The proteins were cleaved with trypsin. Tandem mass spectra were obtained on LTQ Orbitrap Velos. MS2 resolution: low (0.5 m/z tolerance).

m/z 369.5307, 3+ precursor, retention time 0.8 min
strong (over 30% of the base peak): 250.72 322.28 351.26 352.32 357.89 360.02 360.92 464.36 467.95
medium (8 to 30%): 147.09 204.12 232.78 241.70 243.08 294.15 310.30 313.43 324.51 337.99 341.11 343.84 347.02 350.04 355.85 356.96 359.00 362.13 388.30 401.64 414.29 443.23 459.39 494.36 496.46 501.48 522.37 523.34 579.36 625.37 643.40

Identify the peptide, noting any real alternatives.
DGNKLDLFGK
How sure: 99%

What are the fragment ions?
147.09: y1, 204.12: y2, 232.78: y4^2+, 322.28: b6^2+, 347.02: y6^2+, 351.26: y3, 464.36: y4, 467.95: y8^2+, 496.46: y9^2+, 579.36: y5, 625.37: b6-H2O, 643.40: b6

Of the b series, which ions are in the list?
b6.

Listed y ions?
y1, y2, y3, y4, y5, y6, y8 and y9.

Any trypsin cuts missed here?
The count is 1, after K4.